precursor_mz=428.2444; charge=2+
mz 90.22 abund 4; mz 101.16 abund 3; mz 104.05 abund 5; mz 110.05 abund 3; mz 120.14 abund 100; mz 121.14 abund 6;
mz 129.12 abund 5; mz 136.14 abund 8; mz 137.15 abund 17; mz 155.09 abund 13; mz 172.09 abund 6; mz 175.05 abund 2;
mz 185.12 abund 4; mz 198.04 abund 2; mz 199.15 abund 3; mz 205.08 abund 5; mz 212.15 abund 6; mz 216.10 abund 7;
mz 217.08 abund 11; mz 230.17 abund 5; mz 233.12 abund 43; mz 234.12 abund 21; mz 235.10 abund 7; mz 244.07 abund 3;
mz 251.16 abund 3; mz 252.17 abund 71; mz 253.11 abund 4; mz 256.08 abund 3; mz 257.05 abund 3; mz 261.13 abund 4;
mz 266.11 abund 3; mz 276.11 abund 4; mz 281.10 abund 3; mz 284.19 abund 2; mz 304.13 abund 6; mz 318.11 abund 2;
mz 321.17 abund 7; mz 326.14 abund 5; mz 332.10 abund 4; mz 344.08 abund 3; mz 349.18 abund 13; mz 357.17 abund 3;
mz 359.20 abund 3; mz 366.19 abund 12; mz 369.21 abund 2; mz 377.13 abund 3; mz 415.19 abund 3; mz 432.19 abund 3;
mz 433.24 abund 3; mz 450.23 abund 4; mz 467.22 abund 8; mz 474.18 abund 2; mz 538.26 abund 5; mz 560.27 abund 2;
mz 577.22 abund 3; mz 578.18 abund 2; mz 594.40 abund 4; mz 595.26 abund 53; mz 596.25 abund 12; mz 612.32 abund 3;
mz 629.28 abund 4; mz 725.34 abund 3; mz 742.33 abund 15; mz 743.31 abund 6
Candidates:
  LFGATNPK[Label:13C(6)15N(2)], probability 0.99
PTMs: a heavy SILAC label on K8 | Elemental formula: C33[13C]6H62N8[15N]2O11 | Precursor mass error: +0.1 ppm | Backbone bonds with an ion: 7 of 7 | Protein: N-alpha-acetyltransferase 15, NatA auxiliary subunit (NAA15, Q9BXJ9) | Species: Homo sapiens | Neutral mass: 854.474 Da | Order not fixed by the main ion series: none
Ion assignments: 120.14 F immonium; 137.15 y1-H2O; 155.09 y1; 233.12 a2; 252.17 y2; 261.13 b2; 318.11 b3; 349.18 y3-NH3; 366.19 y3; 450.23 y4-NH3; 467.22 y4; 538.26 y5; 595.26 y6; 596.25 y6 iso1; 725.34 y7-NH3; 742.33 y7; 743.31 y7 iso1

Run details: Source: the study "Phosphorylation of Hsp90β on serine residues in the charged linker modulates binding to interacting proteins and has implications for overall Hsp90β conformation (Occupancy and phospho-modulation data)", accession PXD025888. Taxon: Homo sapiens. Tandem mass spectra were obtained on Orbitrap Fusion. Fragment tolerance: 0.5 m/z.